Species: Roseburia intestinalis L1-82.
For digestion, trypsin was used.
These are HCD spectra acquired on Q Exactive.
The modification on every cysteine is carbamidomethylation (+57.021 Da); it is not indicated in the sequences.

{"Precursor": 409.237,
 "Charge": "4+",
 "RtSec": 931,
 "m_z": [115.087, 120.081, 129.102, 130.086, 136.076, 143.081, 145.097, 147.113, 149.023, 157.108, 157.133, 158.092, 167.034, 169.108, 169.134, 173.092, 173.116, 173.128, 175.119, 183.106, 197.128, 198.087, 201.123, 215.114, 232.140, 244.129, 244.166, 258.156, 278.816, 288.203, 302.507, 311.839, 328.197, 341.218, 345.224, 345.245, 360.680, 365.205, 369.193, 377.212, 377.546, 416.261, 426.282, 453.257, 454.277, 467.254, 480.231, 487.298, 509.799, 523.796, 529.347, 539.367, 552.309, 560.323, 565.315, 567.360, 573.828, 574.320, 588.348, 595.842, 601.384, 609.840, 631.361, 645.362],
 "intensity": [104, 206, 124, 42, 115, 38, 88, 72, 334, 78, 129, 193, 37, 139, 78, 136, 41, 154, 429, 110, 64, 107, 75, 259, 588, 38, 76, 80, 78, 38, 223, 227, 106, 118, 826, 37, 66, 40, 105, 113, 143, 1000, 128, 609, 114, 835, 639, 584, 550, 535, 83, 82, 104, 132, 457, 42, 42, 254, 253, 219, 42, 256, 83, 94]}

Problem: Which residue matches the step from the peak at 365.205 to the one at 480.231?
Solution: The two peaks differ by 115.026; this matches aspartate (D), residue mass 115.027.

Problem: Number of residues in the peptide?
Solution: 15 residues in total.

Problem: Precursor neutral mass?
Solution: 1632.919 Da, found by subtracting 1.00728 from the m/z and multiplying the difference by 4.

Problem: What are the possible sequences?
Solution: {"RAHDTRPVITAALGR": "99%"}

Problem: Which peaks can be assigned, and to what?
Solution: 115.087 = internal-AA-CO, 143.081 = internal-AA, 145.097 = internal-TA-CO, 157.108 = y_1-H2O, 158.092 = y_1-NH3, 169.134 = internal-PV-CO, 173.092 = internal-TA, 173.116 = y_3²⁺, 175.119 = y_1, 183.106 = b_3²⁺, 197.128 = internal-PV, 215.114 = y_2-NH3, 232.140 = y_2, 244.129 = internal-TAA, 258.156 = internal-TR, 278.816 = b_7³⁺, 311.839 = b_8³⁺, 328.197 = y_3-NH3, 345.224 = y_3, 360.680 = b_6-NH3²⁺, 365.205 = b_3, 369.193 = b_6²⁺, 416.261 = y_4, 454.277 = internal-TRPV, 467.254 = b_8²⁺, 480.231 = b_4, 487.298 = y_5, 523.796 = b_9²⁺, 565.315 = b_10-H2O²⁺, 574.320 = b_10²⁺, 588.348 = y_6, 609.840 = b_11²⁺, 645.362 = b_12²⁺

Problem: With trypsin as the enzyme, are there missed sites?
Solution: Missed cleavages: 1; C-terminal to R1.